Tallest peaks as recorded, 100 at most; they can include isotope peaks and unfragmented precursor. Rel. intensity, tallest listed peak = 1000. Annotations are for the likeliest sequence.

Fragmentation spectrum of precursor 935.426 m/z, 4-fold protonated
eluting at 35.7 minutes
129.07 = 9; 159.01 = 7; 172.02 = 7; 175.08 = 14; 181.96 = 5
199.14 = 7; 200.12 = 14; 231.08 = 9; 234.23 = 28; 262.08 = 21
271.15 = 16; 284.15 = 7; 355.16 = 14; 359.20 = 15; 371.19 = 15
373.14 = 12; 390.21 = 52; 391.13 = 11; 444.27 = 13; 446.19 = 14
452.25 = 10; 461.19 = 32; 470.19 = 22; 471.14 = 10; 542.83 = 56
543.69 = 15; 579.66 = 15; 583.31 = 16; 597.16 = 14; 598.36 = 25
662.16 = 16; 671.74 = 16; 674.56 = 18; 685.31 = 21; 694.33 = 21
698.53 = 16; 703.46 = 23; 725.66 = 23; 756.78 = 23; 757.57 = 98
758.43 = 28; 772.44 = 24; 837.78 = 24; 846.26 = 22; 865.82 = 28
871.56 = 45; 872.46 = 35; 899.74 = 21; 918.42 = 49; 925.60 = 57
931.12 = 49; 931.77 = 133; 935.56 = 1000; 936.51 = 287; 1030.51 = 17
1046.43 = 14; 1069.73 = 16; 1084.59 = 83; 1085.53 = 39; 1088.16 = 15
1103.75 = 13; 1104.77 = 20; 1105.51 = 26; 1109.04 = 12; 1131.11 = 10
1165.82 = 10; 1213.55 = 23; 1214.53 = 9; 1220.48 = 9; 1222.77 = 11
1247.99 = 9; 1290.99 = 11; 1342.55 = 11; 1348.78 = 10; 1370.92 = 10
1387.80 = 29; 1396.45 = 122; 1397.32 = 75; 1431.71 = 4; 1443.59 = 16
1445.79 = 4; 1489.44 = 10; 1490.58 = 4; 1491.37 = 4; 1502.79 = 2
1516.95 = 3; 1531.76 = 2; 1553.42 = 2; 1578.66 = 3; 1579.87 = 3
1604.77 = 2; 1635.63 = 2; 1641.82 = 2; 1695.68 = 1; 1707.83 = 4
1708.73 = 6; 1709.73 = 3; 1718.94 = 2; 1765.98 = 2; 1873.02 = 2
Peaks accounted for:
y1	175.08
a2	234.23
y3	359.20
b3-NH3	373.14
b3	390.21
b3 iso1	391.13
b4-NH3	444.27
y4	446.19
b4	461.19
y10^2+	542.83
y5	583.31
y7	757.57
y7 iso1	758.43
precursor-H2O^4+	931.12
y10	1084.59
y10 iso1	1085.53
y11	1213.55
y11 iso1	1214.53
y24^2+	1290.99
y12	1342.55
y26^2+	1396.45
y13	1443.59
y27^2+	1445.79
y28^2+	1489.44
Top hit: NFQAATESVPNSGNIHNGSLEQTEEPETSSHSPSR
Match probability: 0.99
Matched intensity: 23% | Cleavages seen: 15 of 34

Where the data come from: Sample source (organism): Homo sapiens. Sample details: strain: HEK293T; material: cells; extract: GFP-Trap immunoprecipitate, on-bead tryptic digest. Peptides were generated by digestion with trypsin. The peptide ions were fragmented by HCD; the mass spectrometer was Orbitrap Fusion. Fragments were measured at unit resolution, so match them within 0.5 m/z.